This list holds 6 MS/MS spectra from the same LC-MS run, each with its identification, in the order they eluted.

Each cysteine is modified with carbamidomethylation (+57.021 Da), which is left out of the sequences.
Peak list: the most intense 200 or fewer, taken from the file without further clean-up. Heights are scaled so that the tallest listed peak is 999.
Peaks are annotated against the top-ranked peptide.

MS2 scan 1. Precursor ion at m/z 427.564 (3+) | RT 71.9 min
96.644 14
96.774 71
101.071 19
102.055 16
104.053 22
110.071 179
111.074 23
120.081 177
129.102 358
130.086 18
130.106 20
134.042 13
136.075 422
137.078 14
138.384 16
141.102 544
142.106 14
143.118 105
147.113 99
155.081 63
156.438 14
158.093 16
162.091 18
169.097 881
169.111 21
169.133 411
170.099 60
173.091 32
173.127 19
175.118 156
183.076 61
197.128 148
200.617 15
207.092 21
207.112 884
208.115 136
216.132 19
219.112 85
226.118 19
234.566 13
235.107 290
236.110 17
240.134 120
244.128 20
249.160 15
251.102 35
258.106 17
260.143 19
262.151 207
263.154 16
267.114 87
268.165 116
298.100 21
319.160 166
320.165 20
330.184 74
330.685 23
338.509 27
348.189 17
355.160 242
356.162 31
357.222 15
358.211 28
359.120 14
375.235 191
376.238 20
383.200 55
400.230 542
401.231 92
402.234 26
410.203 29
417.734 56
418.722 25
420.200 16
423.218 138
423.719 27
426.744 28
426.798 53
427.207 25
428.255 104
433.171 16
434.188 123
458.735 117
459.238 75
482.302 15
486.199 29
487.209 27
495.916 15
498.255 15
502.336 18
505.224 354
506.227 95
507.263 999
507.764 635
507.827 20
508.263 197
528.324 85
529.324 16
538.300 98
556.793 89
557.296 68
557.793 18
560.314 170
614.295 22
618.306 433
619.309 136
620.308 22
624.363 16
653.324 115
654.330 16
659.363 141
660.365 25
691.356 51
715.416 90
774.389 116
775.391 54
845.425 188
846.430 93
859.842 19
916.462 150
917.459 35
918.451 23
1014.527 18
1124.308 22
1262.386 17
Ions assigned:
175.12,y1
400.23,y4
200.62,y4^2+
528.32,y5
659.36,y6
330.18,y6^2+
774.39,y7
845.43,y8
423.22,y8^2+
916.46,y9
458.74,y9^2+
507.26,y10^2+
338.51,y10^3+
556.79,y11^2+
169.10,b2
268.17,b3
158.09,y1-17
383.20,y4-17
498.26,y10-18^2+
141.10,a2
226.12,PGA internal
240.13,PAA internal
258.11,AAD internal
355.16,PAAD internal
486.20,PAADM internal
614.30,PAADMK internal
104.05,imm(M)
142.11,a2 isotope
170.10,b2 isotope
330.69,y6^2+ isotope
356.16,PAAD internal isotope
401.23,y4 isotope
402.23,y4 2nd isotope
423.72,y8^2+ isotope
459.24,y9^2+ isotope
507.76,y10^2+ isotope
508.26,y10^2+ 2nd isotope
529.32,y5 isotope
557.30,y11^2+ isotope
557.79,y11^2+ 2nd isotope
660.37,y6 isotope
775.39,y7 isotope
846.43,y8 isotope
917.46,y9 isotope
Ranking:
  APVPAADMKPGAR (high)
Intensity explained: 48%
Measured neutral mass: 1279.670 Da

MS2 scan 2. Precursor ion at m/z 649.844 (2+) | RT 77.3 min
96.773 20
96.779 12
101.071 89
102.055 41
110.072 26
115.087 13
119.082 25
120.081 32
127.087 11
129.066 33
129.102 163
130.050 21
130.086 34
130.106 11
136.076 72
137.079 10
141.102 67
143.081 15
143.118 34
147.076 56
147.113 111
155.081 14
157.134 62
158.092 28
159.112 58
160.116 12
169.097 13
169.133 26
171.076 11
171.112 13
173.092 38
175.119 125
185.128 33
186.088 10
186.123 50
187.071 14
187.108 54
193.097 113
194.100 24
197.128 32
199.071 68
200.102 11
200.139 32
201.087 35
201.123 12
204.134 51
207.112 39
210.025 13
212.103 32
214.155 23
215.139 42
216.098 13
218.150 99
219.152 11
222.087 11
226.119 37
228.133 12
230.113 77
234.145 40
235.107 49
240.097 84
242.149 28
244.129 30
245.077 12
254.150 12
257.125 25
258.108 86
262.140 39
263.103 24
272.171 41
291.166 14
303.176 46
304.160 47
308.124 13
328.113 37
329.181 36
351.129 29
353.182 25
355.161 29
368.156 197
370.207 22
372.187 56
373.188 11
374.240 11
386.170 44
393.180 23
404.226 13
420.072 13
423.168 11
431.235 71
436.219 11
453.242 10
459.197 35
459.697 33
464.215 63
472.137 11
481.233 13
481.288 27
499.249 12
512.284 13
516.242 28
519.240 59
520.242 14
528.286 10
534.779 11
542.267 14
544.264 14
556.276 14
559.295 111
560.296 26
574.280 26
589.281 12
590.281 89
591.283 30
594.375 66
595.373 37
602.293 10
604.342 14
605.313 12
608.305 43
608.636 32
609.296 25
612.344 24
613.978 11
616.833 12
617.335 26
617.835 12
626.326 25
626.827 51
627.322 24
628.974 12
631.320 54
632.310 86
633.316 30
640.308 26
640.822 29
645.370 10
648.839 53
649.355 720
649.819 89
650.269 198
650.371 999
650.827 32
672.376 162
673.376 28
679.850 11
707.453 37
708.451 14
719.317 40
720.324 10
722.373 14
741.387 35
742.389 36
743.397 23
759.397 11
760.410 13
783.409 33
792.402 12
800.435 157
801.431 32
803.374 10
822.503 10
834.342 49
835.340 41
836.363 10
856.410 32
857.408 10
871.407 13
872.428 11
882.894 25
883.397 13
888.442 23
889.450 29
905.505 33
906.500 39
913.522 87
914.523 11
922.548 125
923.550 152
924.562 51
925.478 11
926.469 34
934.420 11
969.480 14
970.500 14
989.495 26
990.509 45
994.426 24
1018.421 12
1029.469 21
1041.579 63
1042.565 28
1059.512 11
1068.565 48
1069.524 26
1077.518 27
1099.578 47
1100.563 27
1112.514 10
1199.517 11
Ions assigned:
175.12,y1
303.18,y2
431.24,y3
559.30,y4
672.38,y5
800.44,y6
913.52,y7
1041.58,y8
258.11,b2
386.17,b3
499.25,b4
158.09,y1-17
542.27,y4-17
783.41,y6-17
240.10,b2-18
368.16,b3-18
609.30,b5-18
102.06,a1
230.11,a2
370.21,QQL internal
101.07,imm(Q)
560.30,y4 isotope
673.38,y5 isotope
801.43,y6 isotope
914.52,y7 isotope
Ranking:
  EQQLQLQQQR (high)
Intensity explained: 19%
Measured neutral mass: 1297.673 Da

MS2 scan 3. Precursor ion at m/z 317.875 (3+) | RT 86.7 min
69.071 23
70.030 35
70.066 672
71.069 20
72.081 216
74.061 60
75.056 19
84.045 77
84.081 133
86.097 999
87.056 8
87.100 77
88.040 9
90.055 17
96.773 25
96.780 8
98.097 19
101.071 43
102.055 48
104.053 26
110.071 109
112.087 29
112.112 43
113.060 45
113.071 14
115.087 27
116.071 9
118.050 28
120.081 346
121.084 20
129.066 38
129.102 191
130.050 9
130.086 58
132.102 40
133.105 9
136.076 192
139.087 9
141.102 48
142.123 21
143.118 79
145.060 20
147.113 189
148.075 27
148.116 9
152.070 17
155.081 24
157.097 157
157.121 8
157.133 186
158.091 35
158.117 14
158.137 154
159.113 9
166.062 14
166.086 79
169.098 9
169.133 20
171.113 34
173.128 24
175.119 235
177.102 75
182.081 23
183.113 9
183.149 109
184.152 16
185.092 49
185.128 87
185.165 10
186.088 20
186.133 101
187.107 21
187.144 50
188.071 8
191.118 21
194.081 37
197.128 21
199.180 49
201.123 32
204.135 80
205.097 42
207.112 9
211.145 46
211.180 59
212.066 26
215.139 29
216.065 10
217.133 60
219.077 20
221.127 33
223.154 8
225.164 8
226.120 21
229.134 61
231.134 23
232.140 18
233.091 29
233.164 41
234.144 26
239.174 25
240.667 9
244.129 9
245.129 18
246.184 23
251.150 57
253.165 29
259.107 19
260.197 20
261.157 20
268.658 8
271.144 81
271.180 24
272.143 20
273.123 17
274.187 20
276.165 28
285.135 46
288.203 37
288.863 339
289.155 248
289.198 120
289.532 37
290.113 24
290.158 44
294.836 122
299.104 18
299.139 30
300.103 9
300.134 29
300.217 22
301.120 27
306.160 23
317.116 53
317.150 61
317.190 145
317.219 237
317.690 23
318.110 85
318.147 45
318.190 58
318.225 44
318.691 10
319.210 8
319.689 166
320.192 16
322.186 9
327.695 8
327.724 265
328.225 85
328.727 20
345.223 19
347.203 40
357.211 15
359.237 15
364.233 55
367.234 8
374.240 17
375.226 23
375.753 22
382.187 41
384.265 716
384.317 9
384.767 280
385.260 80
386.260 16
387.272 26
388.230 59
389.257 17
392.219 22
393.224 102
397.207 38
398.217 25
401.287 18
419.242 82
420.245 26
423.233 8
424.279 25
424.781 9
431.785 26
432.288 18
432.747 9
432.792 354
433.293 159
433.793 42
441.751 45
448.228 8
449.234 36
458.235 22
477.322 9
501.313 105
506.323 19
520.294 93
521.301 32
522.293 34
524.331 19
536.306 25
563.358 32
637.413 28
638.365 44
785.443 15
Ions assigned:
175.12,y1
288.20,y2
271.18,y4^2+
327.72,y5^2+
384.27,y6^2+
432.79,y7^2+
288.86,y7^3+
185.09,b2
158.09,y1-17
524.33,y4-17
637.41,y5-17
375.75,y6-17^2+
424.28,y7-17^2+
157.10,a2
70.07,imm(P)
86.10,imm(L/I)
112.09,imm(R-17)
71.07,imm(P) isotope
87.10,imm(L/I) isotope
289.20,y7^3+ isotope
289.53,y7^3+ 2nd isotope
328.23,y5^2+ isotope
328.73,y5^2+ 2nd isotope
384.77,y6^2+ isotope
424.78,y7-17^2+ isotope
433.29,y7^2+ isotope
433.79,y7^2+ 2nd isotope
Ranking:
  SPLIRPLR (high)
Intensity explained: 39%
Measured neutral mass: 950.603 Da

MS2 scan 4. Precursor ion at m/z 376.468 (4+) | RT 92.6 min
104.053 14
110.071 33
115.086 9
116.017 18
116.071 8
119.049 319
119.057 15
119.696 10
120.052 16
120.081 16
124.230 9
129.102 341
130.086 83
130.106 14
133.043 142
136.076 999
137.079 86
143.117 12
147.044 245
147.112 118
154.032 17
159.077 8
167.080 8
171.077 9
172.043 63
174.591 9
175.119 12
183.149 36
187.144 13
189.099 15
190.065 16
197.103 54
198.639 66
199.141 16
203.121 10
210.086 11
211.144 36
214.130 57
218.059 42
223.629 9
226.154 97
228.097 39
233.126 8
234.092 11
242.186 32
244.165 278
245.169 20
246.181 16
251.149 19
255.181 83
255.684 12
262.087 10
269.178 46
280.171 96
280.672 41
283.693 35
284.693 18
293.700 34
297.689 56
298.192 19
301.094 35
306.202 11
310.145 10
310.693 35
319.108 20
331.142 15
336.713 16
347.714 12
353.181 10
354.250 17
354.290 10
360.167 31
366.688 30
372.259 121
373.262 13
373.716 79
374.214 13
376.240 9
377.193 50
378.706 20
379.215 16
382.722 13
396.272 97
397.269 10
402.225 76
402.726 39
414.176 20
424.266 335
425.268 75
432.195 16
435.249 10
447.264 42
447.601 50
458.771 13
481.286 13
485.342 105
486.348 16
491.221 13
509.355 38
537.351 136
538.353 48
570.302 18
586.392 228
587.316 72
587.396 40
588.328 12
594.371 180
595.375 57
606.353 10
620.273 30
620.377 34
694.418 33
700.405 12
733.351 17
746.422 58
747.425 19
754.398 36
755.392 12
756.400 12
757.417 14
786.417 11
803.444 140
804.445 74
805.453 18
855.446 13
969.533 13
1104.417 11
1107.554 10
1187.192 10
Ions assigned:
147.11,y1
244.17,y2
372.26,y3
485.34,y4
586.39,y5
293.70,y5^2+
746.42,y6
373.72,y6^2+
803.44,y7
402.23,y7^2+
458.77,y8^2+
447.26,y12^3+
189.10,b3^2+
700.41,b6
379.22,b7^2+
129.10,y1-18
130.09,y1-17
226.15,y2-18
354.25,y3-18
786.42,y7-17
360.17,b3-17
570.30,b5-17
183.15,PL-28 internal
190.07,GC-28 internal
211.14,PL internal
214.13,GR internal
218.06,GC internal
234.09,CT-28 internal
242.19,IK internal
262.09,CT internal
301.09,GCT-18 internal
319.11,GCT internal
331.14,LGC internal
424.27,GRPL internal
133.04,imm(C(cam))
136.08,imm(Y)
130.11,y1-18 isotope
137.08,imm(Y) isotope
245.17,y2 isotope
373.26,y3 isotope
374.21,y6^2+ isotope
402.73,y7^2+ isotope
425.27,GRPL internal isotope
447.60,y12^3+ isotope
486.35,y4 isotope
587.40,y5 isotope
747.43,y6 isotope
804.45,y7 isotope
805.45,y7 2nd isotope
Ranking:
  YGRPLLGCTIKPK (high)
Intensity explained: 61%
Measured neutral mass: 1501.843 Da

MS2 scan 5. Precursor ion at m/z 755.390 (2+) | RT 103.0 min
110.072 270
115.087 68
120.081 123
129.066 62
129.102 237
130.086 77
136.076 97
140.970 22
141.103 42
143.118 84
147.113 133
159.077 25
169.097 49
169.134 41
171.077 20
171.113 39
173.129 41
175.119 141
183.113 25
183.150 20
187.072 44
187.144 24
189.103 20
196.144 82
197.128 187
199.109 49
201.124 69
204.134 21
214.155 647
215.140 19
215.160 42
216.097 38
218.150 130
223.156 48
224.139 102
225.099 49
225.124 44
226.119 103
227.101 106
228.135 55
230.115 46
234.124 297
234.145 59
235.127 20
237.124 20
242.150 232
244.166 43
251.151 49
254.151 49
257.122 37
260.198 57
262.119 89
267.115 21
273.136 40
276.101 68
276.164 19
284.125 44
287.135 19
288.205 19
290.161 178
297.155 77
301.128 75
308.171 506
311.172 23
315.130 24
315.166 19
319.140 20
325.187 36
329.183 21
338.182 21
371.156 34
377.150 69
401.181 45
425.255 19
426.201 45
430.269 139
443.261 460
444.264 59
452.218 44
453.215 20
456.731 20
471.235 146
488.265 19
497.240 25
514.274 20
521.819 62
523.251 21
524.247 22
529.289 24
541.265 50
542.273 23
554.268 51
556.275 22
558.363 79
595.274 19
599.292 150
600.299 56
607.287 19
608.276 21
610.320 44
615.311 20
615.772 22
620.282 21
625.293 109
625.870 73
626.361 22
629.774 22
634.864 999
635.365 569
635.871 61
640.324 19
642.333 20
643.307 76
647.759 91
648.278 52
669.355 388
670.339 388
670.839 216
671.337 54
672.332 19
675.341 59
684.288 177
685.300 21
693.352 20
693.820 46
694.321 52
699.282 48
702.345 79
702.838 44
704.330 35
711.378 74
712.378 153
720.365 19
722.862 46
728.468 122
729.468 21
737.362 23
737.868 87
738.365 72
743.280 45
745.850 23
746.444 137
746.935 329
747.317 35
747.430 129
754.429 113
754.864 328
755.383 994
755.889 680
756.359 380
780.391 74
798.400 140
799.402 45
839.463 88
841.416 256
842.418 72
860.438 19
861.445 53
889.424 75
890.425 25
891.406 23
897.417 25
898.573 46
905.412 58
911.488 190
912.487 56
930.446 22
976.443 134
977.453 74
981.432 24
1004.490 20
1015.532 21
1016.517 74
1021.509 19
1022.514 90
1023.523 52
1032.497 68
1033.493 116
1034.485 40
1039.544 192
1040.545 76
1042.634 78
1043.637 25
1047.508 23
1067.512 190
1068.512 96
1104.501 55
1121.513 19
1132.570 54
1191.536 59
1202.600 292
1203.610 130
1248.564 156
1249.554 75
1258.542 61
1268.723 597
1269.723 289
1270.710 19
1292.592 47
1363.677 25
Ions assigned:
147.11,y1
218.15,y2
443.26,y4
669.36,y6
798.40,y7
911.49,y8
1039.54,y9
1202.60,y10
670.34,y11^2+
171.11,b2
308.17,b3
471.24,b4
599.29,b5
712.38,b6
841.42,b7
1067.51,b9
1363.68,b12
129.10,y1-18
130.09,y1-17
201.12,y2-17
329.18,y3-17
780.39,y7-18
1022.51,y9-17
290.16,b3-18
143.12,a2
755.38,prec^2+
297.16,PQA internal
426.20,EPQA internal
523.25,PEPQA internal
542.27,LHYQ internal
110.07,imm(H)
136.08,imm(Y)
444.26,y4 isotope
600.30,b5 isotope
670.84,y11^2+ isotope
671.34,y11^2+ 2nd isotope
755.89,prec^2+ isotope
799.40,y7 isotope
842.42,b7 isotope
912.49,y8 isotope
1023.52,y9-17 isotope
1040.55,y9 isotope
1068.51,b9 isotope
1203.61,y10 isotope
Ranking:
  GLHYQLEPEPQAK (high)
Intensity explained: 39%
Measured neutral mass: 1508.765 Da

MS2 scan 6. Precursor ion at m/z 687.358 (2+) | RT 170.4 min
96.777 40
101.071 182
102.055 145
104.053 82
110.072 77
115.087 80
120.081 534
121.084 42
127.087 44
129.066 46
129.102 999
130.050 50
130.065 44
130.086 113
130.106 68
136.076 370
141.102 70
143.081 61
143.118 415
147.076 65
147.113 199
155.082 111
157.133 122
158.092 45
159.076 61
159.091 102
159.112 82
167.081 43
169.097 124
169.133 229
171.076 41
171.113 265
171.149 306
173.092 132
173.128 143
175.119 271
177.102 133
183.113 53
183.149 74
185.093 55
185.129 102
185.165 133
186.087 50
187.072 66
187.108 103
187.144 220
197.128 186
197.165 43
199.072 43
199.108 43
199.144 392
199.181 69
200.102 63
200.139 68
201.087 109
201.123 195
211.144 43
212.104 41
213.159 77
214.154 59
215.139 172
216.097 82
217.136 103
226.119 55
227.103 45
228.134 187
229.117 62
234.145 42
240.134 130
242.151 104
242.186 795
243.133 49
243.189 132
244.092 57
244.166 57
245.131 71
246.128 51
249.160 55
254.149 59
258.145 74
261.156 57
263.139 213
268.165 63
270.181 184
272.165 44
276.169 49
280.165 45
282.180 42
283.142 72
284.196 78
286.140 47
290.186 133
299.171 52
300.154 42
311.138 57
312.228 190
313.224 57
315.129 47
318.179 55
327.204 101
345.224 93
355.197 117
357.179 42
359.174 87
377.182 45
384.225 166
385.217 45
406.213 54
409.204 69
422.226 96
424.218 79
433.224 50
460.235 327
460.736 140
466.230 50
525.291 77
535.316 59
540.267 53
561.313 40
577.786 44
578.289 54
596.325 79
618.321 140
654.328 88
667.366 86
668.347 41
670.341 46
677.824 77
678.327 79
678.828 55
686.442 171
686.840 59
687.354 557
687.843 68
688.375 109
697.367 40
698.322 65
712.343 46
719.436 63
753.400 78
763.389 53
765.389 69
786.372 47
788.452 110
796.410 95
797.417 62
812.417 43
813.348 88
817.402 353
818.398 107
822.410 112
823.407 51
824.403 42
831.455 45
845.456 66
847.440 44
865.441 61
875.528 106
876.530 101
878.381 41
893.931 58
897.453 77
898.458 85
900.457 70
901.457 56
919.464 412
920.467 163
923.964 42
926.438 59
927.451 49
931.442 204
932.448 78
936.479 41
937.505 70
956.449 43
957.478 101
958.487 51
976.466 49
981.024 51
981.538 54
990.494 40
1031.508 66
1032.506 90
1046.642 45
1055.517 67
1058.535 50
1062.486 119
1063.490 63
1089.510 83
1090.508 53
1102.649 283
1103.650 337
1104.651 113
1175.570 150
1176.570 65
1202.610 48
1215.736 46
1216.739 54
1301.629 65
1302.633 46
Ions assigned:
147.11,y1
406.21,y3
817.40,y6
409.20,y6^2+
931.44,y7
466.23,y7^2+
1062.49,y8
1175.57,y9
199.14,b2
312.23,b3
129.10,y1-18
130.09,y1-17
171.15,a2
687.35,prec^2+
101.07,imm(Q)
104.05,imm(M)
159.09,imm(W)
932.45,y7 isotope
1063.49,y8 isotope
1176.57,y9 isotope
Ranking:
  VVLMNPWQQMK (fairly high)
Intensity explained: 20%
Measured neutral mass: 1372.701 Da

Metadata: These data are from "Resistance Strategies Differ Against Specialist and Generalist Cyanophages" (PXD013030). Sample details: organism: Synechococcus; treatment: cyanophage infection. Proteolysis was carried out with trypsin. The measurements used Q Exactive as the mass spectrometer and HCD for fragmentation.